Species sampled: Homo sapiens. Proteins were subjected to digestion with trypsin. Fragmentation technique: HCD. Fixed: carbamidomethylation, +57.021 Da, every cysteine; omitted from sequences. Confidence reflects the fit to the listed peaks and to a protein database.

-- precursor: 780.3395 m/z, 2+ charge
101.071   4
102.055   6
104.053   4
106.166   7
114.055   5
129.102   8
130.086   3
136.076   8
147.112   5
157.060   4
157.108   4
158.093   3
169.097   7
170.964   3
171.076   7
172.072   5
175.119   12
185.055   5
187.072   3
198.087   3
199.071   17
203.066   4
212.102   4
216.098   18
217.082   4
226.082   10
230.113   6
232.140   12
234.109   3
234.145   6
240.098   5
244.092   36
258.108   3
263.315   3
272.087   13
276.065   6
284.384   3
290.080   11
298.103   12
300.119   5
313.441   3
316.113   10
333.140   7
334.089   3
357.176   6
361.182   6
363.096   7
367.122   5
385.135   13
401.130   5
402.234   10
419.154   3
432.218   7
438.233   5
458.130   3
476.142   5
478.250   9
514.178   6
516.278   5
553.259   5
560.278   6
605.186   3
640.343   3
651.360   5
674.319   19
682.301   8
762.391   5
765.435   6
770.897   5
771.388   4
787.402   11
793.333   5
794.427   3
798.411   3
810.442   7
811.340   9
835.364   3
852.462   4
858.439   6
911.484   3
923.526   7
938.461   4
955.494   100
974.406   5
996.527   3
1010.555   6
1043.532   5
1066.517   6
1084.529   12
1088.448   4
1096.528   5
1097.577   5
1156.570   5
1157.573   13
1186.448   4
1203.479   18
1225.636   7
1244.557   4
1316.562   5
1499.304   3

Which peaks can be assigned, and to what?
955.49 [y9+], 674.32 [y6+], 298.10 [b3-H2O+], 232.14 [y2+], 175.12 [y1+], 1084.53 [y10+], 787.40 [y7+], 316.11 [b3+], 478.25 [y9++], 432.22 [y4+], 363.10 [internal SDC], 102.06 [E immonium], 560.28 [y5+], 858.44 [y8+], 1066.52 [y10-H2O+], 361.18 [y3+], 114.06 [b1+], 476.14 [b4+], 240.10 [internal AEG-H2O], 938.46 [y9-NH3+], 1244.56 [y11+], 101.07 [Q immonium], 157.11 [y1-H2O+], 458.13 [b4-H2O+], 605.19 [b5+], 258.11 [internal AEG], 158.09 [y1-NH3+]

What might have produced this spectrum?
(+42.01)-ASDCEPALNQAEGR (high, 99%)

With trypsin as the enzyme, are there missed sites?
No missed cleavages.